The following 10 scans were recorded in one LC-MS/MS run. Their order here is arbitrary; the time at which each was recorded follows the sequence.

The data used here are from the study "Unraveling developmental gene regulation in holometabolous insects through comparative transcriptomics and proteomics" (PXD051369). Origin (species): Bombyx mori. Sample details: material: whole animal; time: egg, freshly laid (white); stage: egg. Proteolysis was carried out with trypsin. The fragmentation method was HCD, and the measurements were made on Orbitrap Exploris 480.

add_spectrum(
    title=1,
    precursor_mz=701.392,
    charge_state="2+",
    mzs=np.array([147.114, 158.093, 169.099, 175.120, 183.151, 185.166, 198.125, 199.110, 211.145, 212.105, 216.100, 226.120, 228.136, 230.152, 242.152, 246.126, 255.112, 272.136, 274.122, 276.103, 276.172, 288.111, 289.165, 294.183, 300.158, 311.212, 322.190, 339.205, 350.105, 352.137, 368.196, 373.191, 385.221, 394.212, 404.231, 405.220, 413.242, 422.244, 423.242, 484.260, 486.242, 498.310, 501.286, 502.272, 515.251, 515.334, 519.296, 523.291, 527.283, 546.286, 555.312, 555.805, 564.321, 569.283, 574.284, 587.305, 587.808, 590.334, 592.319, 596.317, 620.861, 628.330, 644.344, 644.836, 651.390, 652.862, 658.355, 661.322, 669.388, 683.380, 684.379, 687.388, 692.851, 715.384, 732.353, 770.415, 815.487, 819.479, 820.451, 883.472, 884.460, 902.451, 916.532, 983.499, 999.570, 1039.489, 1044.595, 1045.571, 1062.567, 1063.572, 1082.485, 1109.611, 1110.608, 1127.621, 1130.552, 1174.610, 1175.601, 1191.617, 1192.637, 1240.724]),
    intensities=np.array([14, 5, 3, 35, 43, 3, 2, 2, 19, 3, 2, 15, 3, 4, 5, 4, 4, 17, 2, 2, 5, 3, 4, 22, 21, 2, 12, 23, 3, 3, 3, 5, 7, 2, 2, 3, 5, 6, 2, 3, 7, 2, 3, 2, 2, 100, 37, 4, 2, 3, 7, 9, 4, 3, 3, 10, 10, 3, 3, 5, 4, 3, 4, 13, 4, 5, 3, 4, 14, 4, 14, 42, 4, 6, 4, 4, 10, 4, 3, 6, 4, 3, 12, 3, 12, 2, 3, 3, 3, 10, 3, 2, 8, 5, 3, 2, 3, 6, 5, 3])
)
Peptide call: PLQM[+15.9949]TKPAPQFK - probable, 90%
Assignments: y1 (147.11) | a2 (183.15) | b2 (211.15) | y2-H2O (276.17) | y2 (294.18) | a3 (311.21) | b3 (339.21) | internal PQF (373.19) | internal PAPQ (394.21) | y3-H2O (404.23) | y3-NH3 (405.22) | y3 (422.24) | b4 (486.24) | y4-H2O (501.29) | y4-NH3 (502.27) | y4 (519.30) | b5-CH4SO (523.29) | b10-NH3 2+ (546.29) | y10-CH4SO 2+ (564.32) | b5-H2O (569.28) | y10-H2O 2+ (587.31) | y10-NH3 2+ (587.81) | y5 (590.33) | y10 2+ (596.32) | y11-CH4SO 2+ (620.86) | b11 2+ (628.33) | y11-NH3 2+ (644.34) | b6-CH4SO (651.39) | y11 2+ (652.86) | precursor-CH4SO 2+ (669.39) | y6 (687.39) | b6 (715.38) | y7 (815.49) | b8-CH4SO (819.48) | b8 (883.47) | y8 (916.53) | y9-CH4SO (999.57) | b10-CH4SO (1044.60) | y9 (1063.57) | y10-NH3 (1174.61) | y10 (1191.62)
Retention time: 43.4 min

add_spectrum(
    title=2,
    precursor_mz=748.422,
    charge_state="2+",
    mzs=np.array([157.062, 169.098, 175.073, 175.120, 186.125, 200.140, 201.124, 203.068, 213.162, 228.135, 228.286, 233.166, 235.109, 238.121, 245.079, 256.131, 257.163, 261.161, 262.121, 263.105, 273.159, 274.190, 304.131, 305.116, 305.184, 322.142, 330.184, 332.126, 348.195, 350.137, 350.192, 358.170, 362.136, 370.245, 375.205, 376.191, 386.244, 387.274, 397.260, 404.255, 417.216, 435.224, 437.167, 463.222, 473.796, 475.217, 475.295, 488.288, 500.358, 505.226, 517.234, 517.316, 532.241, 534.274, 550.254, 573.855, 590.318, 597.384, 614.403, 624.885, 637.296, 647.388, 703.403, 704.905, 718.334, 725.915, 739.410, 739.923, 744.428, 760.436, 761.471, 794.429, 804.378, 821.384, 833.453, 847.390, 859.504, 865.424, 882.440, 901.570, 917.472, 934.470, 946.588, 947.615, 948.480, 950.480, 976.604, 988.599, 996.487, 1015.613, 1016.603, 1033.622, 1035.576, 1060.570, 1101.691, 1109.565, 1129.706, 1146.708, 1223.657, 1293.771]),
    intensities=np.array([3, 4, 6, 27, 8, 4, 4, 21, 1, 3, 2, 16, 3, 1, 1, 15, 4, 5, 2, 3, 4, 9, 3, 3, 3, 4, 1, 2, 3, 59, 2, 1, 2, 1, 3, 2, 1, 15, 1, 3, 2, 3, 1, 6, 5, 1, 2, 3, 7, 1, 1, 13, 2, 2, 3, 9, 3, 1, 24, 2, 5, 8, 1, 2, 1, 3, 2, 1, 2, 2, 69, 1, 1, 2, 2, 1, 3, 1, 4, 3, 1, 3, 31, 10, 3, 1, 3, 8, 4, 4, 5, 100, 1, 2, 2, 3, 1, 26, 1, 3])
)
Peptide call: SDFLSK[+57.0215]FNILVR - probable, 90%
Assignments: a2 (175.07) | y1 (175.12) | internal NI-CO (200.14) | internal LS (201.12) | b2 (203.07) | internal LV (213.16) | internal NI (228.14) | internal FL-CO (233.17) | internal DF-CO (235.11) | y2-NH3 (257.16) | internal FL (261.16) | internal FN (262.12) | internal DF (263.11) | internal SK[+57.0215] (273.16) | y2 (274.19) | a3 (322.14) | internal FLS-H2O (330.18) | b3-H2O (332.13) | internal FLS (348.20) | b3 (350.14) | y3-NH3 (370.25) | internal FNI (375.21) | internal DFL (376.19) | internal LSK[+57.0215] (386.24) | y3 (387.27) | a4 (435.22) | b4 (463.22) | y7 2+ (473.80) | internal FNIL (488.29) | y4 (500.36) | y8 2+ (517.32) | b5-H2O (532.24) | internal SK[+57.0215]FN (534.27) | b5 (550.25) | y9 2+ (573.86) | y5 (614.40) | y10 2+ (647.39) | y11 2+ (704.91) | precursor-H2O 2+ (739.41) | y6 (761.47) | b7 (882.44) | y7 (946.59) | b8 (996.49) | y8-H2O (1015.61) | y8-NH3 (1016.60) | y8 (1033.62) | b9 (1109.57) | y9 (1146.71) | y10 (1293.77)
Retention time: 107.2 min

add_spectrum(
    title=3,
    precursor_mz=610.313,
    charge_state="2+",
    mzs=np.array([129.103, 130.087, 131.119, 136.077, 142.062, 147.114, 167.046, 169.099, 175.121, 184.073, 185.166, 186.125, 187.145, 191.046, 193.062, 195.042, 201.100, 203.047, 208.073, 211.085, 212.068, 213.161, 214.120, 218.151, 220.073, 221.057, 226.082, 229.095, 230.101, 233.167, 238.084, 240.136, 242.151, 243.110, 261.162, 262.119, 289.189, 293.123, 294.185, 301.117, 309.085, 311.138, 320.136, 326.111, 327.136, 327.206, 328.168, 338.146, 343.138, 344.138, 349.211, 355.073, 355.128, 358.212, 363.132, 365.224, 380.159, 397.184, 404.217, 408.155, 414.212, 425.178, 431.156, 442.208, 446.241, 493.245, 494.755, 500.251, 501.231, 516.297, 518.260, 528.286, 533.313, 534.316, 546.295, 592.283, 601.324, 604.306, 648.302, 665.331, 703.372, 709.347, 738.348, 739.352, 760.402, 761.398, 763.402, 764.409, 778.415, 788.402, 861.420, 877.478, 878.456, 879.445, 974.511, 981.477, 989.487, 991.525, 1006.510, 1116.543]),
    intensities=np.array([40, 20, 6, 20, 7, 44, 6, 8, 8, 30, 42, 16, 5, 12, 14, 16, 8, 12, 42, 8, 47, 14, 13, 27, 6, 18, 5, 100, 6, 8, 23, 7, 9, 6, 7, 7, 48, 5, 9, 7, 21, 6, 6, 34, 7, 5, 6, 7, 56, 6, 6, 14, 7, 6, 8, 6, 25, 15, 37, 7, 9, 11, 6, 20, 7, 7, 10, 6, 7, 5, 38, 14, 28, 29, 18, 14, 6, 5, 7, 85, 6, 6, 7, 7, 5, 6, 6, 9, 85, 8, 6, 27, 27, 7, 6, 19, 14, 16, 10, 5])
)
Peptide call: NNNVIFNN[+0.9840]AAK - confident, 98%
Assignments: y1-H2O (129.10) | y1-NH3 (130.09) | y1 (147.11) | internal VI-CO (185.17) | internal NV-CO (186.13) | a2 (201.10) | b2-H2O (211.09) | b2-NH3 (212.07) | internal VI (213.16) | internal NV (214.12) | y2 (218.15) | b2 (229.10) | b2 iso1 (230.10) | internal IF-CO (233.17) | internal IF (261.16) | internal FN (262.12) | y3 (289.19) | internal NN[+0.9840]A (301.12) | b3-NH3 (326.11) | internal NVI (327.21) | b3 (343.14) | y4 (404.22) | a4 (414.21) | b4-NH3 (425.18) | b4 (442.21) | y5-NH3 (501.23) | y5 (518.26) | y6-NH3 (648.30) | y6 (665.33) | y7 (778.42) | y8 (877.48) | y9 (991.53)
Retention time: 53.8 min

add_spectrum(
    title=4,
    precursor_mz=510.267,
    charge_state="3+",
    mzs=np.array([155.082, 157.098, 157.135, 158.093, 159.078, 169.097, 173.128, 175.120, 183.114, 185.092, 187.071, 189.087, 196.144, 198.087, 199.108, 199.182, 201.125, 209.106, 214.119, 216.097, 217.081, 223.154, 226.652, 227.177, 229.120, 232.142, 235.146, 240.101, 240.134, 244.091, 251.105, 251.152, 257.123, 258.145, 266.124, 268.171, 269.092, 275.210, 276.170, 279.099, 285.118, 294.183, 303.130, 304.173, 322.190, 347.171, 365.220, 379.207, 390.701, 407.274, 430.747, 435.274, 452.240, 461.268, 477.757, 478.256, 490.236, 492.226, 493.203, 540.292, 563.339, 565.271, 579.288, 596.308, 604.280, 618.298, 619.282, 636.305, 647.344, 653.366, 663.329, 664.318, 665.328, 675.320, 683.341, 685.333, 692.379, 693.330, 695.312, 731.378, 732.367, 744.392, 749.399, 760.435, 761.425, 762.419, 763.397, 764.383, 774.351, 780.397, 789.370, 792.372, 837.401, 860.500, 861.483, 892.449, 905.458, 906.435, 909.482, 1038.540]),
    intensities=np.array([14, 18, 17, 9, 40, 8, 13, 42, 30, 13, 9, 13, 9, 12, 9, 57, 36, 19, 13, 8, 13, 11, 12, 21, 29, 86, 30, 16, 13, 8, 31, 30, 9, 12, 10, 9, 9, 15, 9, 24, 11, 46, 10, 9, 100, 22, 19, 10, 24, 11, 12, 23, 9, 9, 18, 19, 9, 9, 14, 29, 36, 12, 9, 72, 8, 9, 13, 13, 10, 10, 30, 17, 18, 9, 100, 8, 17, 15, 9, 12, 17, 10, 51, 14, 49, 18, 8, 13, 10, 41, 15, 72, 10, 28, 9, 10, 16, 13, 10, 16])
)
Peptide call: LAHLQEGPSSGSAFK - confident, 99%
Assignments: a2 (157.14) | y3 2+ (183.11) | internal GSA-H2O (198.09) | internal GSA (216.10) | y2-H2O (276.17) | y2 (294.18) | internal SGSA (303.13) | b3 (322.19) | y3 (365.22) | y8 2+ (390.70) | b4 (435.27) | b5 (563.34) | y6 (596.31) | y13-NH3 2+ (664.32) | y7-H2O (665.33) | y7 (683.34) | b6 (692.38) | b7-NH3 (732.37) | b7 (749.40) | y8 (780.40)
Retention time: 49.6 min

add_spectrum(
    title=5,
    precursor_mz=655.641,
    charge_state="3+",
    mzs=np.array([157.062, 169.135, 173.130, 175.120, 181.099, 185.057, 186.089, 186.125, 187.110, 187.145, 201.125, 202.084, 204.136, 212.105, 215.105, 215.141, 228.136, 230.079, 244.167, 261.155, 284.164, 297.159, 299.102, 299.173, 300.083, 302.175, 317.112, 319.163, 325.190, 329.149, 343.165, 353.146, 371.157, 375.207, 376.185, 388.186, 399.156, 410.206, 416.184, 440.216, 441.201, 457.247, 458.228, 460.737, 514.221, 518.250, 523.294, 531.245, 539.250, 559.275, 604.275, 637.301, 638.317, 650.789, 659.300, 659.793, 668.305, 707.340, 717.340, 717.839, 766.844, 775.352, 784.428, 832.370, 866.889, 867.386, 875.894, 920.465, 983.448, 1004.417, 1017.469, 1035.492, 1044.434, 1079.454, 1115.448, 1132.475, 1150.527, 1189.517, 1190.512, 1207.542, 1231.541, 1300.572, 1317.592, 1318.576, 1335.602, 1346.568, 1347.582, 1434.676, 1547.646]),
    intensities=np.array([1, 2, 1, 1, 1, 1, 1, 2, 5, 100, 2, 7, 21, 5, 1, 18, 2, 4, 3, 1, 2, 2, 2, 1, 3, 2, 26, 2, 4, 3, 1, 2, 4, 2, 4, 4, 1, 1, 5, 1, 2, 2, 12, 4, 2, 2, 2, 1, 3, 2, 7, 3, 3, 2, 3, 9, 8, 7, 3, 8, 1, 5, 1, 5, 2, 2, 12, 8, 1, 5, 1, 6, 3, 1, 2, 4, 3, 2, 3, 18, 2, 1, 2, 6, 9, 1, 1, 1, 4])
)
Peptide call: TLSNDVQGDDGRPAYGDGK - confident, 99%
Assignments: internal LS-CO (173.13) | internal QG (186.09) | y2-H2O (186.13) | y2-NH3 (187.11) | a2 (187.15) | internal LS (201.13) | internal SN (202.08) | y2 (204.14) | internal DV (215.11) | b2 (215.14) | internal VQ (228.14) | internal ND (230.08) | b3-H2O (284.16) | internal SND-H2O (299.10) | b3 (302.18) | internal SND (317.11) | y3 (319.16) | internal NDV (329.15) | internal DVQ (343.17) | y4 (376.19) | y9 2+ (460.74) | b5-NH3 (514.22) | y10 2+ (518.25) | b5 (531.25) | y5 (539.25) | y12 2+ (604.28) | y13-H2O 2+ (659.30) | y13-NH3 2+ (659.79) | y13 2+ (668.31) | y7 (707.34) | y14 2+ (717.84) | y15-NH3 2+ (766.84) | y15 2+ (775.35) | y16 2+ (832.37) | y17-H2O 2+ (866.89) | y17-NH3 2+ (867.39) | y17 2+ (875.89) | y9 (920.47) | y10 (1035.49) | y11 (1150.53) | y12-NH3 (1190.51) | y12 (1207.54) | y13-H2O (1317.59) | y13-NH3 (1318.58) | y13 (1335.60) | y14 (1434.68)
Retention time: 41.8 min

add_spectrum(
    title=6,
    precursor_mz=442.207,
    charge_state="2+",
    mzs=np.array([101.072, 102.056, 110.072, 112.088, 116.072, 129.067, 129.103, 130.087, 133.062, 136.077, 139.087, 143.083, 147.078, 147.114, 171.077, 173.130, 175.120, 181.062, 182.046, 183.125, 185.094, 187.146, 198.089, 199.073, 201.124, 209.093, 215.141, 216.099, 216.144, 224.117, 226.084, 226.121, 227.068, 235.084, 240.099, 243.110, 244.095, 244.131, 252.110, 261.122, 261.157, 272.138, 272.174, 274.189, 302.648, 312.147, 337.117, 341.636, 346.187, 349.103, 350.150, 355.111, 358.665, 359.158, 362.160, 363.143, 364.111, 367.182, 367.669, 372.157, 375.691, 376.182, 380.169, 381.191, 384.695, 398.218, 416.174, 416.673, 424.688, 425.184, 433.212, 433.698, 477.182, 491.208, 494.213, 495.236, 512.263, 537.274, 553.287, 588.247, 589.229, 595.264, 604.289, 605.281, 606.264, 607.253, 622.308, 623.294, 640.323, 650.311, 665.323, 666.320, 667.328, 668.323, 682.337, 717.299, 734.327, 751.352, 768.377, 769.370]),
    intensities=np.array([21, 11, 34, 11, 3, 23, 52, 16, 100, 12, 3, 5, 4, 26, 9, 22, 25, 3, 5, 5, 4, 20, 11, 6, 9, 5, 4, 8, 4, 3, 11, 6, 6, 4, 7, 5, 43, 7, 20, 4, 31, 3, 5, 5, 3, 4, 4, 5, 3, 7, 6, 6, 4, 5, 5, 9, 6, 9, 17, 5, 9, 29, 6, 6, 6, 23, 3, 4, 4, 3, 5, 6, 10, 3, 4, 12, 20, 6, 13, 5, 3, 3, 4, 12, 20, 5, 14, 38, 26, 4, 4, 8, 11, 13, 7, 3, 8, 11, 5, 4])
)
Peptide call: DQQNHNK - confident, 99%
Assignments: Q immonium (101.07) | H immonium (110.07) | y1-H2O (129.10) | y1-NH3 (130.09) | y1 (147.11) | a2 (216.10) | b2-H2O (226.08) | b2-NH3 (227.07) | b2 (244.10) | y2-NH3 (244.13) | y2 (261.16) | y5-NH3 2+ (312.15) | b3 (372.16) | y6-NH3 2+ (376.18) | internal QNH (380.17) | y3-NH3 (381.19) | y6 2+ (384.70) | y3 (398.22) | precursor-NH3 2+ (433.70) | internal QNHN (494.21) | y4-NH3 (495.24) | y4 (512.26) | y5-NH3 (623.29) | y5 (640.32) | y6-NH3 (751.35) | y6 (768.38)
Retention time: 17.8 min

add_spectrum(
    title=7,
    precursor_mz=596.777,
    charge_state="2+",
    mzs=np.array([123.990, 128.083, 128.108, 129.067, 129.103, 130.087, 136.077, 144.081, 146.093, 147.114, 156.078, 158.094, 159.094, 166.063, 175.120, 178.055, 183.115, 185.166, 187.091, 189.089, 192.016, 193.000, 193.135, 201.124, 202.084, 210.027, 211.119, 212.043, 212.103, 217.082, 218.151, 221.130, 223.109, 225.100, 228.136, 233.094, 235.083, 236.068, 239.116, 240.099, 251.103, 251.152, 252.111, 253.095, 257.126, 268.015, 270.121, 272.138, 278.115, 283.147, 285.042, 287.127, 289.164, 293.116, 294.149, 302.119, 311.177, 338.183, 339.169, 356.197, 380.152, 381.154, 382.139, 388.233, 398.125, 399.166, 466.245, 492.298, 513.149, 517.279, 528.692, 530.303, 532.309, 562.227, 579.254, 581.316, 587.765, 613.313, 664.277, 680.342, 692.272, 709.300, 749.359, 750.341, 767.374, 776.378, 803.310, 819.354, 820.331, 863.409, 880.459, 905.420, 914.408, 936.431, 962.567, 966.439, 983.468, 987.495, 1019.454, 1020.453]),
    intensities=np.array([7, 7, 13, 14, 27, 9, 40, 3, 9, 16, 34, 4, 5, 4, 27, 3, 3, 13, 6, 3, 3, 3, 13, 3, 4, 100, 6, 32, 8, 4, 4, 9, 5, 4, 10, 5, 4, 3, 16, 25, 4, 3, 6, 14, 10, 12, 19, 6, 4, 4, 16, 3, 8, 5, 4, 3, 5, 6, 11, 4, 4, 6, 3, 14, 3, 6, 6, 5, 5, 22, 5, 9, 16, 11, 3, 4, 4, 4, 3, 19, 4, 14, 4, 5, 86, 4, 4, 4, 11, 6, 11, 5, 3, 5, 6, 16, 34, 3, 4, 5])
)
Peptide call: QQVQFYENH - confident, 99%
Assignments: Y immonium (136.08) | y1 (156.08) | b2-H2O (239.12) | b2-NH3 (240.10) | y2-H2O (252.11) | y2-NH3 (253.10) | b2 (257.13) | y2 (270.12) | b3-H2O (338.18) | b3-NH3 (339.17) | b3 (356.20) | y3-H2O (381.15) | y3-NH3 (382.14) | y3 (399.17) | b4-H2O (466.25) | y4 (562.23) | precursor-H2O 2+ (587.77) | b5-H2O (613.31) | y5-NH3 (692.27) | y5 (709.30) | b6-H2O (776.38) | y6-H2O (819.35) | y6-NH3 (820.33) | b7-H2O (905.42) | y7 (936.43) | b8-H2O (1019.45) | b8-NH3 (1020.45)
Retention time: 50.0 min

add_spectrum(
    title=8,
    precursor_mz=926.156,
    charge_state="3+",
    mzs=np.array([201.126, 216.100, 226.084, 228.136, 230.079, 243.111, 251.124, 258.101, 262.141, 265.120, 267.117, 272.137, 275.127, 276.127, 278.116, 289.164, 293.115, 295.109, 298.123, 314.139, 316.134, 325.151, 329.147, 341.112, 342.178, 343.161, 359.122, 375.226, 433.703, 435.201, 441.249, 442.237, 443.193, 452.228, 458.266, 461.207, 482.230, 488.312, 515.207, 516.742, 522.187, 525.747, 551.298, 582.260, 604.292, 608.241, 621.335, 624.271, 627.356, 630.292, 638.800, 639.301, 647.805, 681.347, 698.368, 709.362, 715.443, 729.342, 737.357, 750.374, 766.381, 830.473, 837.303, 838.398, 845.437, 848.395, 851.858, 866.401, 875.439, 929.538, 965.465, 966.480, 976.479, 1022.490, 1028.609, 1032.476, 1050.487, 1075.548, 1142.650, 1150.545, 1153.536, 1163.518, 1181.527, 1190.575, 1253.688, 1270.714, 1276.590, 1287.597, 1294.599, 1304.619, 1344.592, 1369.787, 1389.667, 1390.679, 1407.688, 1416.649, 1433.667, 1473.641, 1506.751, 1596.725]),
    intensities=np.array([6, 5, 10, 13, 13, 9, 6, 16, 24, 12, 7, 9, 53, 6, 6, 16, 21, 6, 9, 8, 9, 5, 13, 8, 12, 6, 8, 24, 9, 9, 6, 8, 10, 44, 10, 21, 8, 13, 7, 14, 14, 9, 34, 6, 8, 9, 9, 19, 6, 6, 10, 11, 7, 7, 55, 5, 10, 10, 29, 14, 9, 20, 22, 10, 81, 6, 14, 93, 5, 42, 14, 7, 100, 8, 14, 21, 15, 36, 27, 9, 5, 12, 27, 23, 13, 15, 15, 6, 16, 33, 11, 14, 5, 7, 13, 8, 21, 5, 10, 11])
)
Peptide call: KSLEYESQGQGSIVQNVVN[+0.9840]NLIIDK - probable, 95%
Assignments: internal GQG (243.11) | y2 (262.14) | internal VN[+0.9840]N (329.15) | internal VQN (342.18) | y3 (375.23) | internal VQNV (441.25) | internal VN[+0.9840]NL (442.24) | b4 (458.27) | y4 (488.31) | b11 2+ (604.29) | b5 (621.34) | b12-H2O 2+ (638.80) | b12-H2O 2+ iso1 (639.30) | b12 2+ (647.81) | y6 (715.44) | b6 (750.37) | y7 (830.47) | y8 (929.54) | b8 (965.47) | b9 (1022.49) | y9 (1028.61) | y10 (1142.65) | b10 (1150.55) | y11-NH3 (1253.69) | y11 (1270.71) | b12-H2O (1276.59) | b12 (1294.60) | y12 (1369.79) | b13-H2O (1389.67) | b13-H2O iso1 (1390.68) | b13 (1407.69) | b14 (1506.75)
Retention time: 113.2 min

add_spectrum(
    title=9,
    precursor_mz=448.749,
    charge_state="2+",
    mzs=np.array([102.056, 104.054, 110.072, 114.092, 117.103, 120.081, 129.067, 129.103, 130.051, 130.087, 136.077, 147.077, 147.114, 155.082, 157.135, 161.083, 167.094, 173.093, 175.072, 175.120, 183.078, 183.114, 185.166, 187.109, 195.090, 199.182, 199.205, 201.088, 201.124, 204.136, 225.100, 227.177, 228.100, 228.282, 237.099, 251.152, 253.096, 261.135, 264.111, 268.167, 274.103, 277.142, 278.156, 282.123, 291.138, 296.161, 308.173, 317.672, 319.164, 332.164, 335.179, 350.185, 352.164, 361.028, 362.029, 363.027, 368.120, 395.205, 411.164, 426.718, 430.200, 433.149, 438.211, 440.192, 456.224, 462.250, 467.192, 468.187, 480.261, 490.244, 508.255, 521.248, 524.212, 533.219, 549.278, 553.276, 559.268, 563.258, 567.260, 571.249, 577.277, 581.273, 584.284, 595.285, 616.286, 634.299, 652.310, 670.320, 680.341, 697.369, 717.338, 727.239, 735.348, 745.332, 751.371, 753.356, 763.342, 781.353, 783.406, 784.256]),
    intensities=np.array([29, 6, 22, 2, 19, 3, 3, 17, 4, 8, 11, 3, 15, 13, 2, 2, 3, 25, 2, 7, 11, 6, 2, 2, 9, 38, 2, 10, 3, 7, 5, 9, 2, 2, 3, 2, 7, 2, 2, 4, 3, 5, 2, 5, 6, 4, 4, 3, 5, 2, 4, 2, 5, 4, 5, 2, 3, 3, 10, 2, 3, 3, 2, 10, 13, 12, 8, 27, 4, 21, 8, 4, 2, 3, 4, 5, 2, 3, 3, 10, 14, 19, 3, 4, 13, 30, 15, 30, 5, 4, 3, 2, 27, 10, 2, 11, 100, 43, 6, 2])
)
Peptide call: LIVDHN[+0.9840]GK - confident, 99%
Assignments: H immonium (110.07) | y1-H2O (129.10) | y1-NH3 (130.09) | y1 (147.11) | y2-NH3 (187.11) | a2 (199.18) | y2 (204.14) | b2 (227.18) | y3 (319.16) | internal VDH (352.16) | internal DHN[+0.9840] (368.12) | y4-H2O (438.21) | y4 (456.22) | internal VDHN[+0.9840] (467.19) | y5 (571.25) | y6-H2O (652.31) | y6 (670.32) | y7 (783.41)
Retention time: 27.9 min

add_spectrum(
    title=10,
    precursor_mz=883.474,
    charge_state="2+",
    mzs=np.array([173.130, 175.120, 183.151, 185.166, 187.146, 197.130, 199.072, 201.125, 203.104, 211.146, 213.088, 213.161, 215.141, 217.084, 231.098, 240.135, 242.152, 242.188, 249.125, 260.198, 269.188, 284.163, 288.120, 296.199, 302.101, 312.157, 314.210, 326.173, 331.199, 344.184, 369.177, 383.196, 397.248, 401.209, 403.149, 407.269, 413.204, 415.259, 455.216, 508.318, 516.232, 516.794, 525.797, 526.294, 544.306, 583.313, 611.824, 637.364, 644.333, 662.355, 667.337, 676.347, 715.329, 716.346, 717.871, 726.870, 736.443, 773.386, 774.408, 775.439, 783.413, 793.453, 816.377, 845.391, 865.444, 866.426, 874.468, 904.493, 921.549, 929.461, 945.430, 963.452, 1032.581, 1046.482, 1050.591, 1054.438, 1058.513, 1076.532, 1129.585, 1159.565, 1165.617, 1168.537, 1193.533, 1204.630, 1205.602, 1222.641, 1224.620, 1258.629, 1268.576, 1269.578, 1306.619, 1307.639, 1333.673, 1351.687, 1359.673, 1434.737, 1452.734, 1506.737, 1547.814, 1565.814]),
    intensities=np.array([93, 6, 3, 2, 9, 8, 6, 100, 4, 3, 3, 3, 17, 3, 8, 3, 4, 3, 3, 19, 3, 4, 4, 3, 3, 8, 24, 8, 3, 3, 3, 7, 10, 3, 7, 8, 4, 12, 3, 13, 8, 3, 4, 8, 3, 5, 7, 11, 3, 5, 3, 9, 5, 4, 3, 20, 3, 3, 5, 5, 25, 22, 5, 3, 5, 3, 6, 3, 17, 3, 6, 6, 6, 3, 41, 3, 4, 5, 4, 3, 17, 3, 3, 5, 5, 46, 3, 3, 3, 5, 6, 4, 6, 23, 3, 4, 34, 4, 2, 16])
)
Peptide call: TVLTEGN[+0.9840]EKGVETFLK - probable, 90%
Assignments: a2 (173.13) | internal VL-CO (185.17) | internal LT-CO (187.15) | internal LT-H2O (197.13) | b2 (201.13) | internal TE-CO (203.10) | internal TE-H2O (213.09) | internal VL (213.16) | internal LT (215.14) | internal TE (231.10) | y2-H2O (242.19) | internal TF (249.13) | y2 (260.20) | internal TEG (288.12) | b3-H2O (296.20) | internal EGN[+0.9840] (302.10) | b3 (314.21) | internal LTE-H2O (326.17) | internal LTE (344.18) | b4-H2O (397.25) | internal LTEG (401.21) | internal TEGN[+0.9840] (403.15) | y3 (407.27) | b4 (415.26) | y4 (508.32) | y9-H2O 2+ (516.79) | y9 2+ (525.80) | b5-H2O (526.29) | b5 (544.31) | y10 2+ (583.31) | y11 2+ (611.82) | y5 (637.36) | y12-H2O 2+ (667.34) | y12 2+ (676.35) | b7 (716.35) | y13-H2O 2+ (717.87) | y13 2+ (726.87) | y14-H2O 2+ (774.41) | y7-H2O (775.44) | y14 2+ (783.41) | y7 (793.45) | b8 (845.39) | precursor-H2O 2+ (874.47) | y8 (921.55) | y9-H2O (1032.58) | y9 (1050.59) | b11 (1129.59) | y10 (1165.62) | y11-H2O (1204.63) | y11-NH3 (1205.60) | y11 (1222.64) | b12 (1258.63) | y12-H2O (1333.67) | y12 (1351.69) | b13 (1359.67) | y13-H2O (1434.74) | y13 (1452.73) | b14 (1506.74) | y14-H2O (1547.81) | y14 (1565.81)
Retention time: 86.8 min